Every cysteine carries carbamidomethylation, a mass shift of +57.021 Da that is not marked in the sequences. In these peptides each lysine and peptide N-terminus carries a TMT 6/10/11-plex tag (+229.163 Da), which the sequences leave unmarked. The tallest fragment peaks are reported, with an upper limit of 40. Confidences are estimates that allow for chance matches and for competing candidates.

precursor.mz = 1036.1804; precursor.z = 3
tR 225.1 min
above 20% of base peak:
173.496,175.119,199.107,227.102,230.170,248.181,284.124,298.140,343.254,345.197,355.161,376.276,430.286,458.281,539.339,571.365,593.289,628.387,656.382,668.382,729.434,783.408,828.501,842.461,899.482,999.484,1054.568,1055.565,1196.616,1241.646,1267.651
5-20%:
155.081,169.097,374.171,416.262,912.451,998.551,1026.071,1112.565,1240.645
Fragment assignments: y1 376.276; y2 539.339; y3 668.382; y4 783.408; y5 912.451; y6 999.484; y7 1112.565; b1 343.254; b2 430.286; b4 656.382; b5 842.461; b6 899.482; b9 1196.616; b10 1267.651; a4 628.387; int(PGE) 284.124; int(PAE) 298.140; int(GPAE) 355.161; int(PEF) 374.171; tag ion 230.170
Sequence: LSPEWGPAEAPEFPGEALSEDEYK
Confidence: 0.99
PTMs: only the fixed ones | Theoretical neutral mass: 3105.5225 Da | Precursor error: -1.0 ppm | Explained intensity: 55% | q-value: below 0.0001

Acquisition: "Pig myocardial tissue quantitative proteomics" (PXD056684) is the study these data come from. Sampled organism(s): Sus scrofa domesticus. Myocardial proteins were digested with trypsin on 30K filters and labelled with TMT10plex. Peptides were separated on a 50 cm C18 nano-column with a 300 min gradient and analysed on an Orbitrap Fusion by DDA with HCD fragmentation. The sample: strain: Large White; material: myocardial tissue. Protease for the digest: trypsin. Fragmentation was carried out by HCD, with Orbitrap Fusion as the instrument.